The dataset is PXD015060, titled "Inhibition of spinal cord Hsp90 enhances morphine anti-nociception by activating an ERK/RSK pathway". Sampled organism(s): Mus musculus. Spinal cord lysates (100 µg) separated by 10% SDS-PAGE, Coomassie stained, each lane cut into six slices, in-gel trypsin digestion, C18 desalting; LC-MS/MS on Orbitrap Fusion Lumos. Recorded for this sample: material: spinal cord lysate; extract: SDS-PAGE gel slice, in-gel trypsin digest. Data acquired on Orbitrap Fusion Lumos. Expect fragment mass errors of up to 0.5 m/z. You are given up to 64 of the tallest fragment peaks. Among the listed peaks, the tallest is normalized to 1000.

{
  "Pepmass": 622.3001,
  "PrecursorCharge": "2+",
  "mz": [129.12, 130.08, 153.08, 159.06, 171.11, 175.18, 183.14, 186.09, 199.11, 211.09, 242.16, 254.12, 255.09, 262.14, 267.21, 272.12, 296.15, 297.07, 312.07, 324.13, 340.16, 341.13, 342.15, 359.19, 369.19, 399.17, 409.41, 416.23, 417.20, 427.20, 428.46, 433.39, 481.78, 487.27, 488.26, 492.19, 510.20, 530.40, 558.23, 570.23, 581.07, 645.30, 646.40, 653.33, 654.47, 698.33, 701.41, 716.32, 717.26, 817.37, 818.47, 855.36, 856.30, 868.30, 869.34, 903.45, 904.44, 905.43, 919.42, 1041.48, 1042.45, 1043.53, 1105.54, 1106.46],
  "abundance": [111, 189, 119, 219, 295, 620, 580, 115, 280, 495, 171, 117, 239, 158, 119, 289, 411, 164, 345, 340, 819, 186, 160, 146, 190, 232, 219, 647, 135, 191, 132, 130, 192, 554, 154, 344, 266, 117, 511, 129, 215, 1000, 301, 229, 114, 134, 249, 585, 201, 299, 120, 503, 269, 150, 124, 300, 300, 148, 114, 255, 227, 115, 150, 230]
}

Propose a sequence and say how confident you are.
(-nh3)-QVESTASAAGPSR
Chance of being right: 99%

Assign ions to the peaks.
y1 = 175.18, a2 = 183.14, b2 = 211.09, y2 = 262.14, a3 = 312.07, b3 = 340.16, y3 = 359.19, a4 or y4-NH3 = 399.17, y9 2+ = 409.41, y4 = 416.23, y4 M+1 = 417.20, b4 = 427.20, y5 = 487.27, y5 M+1 = 488.26, b5-H2O = 510.20, y6 = 558.23, y7 = 645.30, y7 M+1 = 646.40, y8-H2O = 698.33, y8 = 716.32, y8 M+1 = 717.26, y9 = 817.37, y9 M+1 = 818.47, b10-NH3 = 868.30, y10 = 904.44, y10 M+1 = 905.43, a12 = 1041.48

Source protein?
Septin-9 (Septin9, Q80UG5), residues 118 to 130.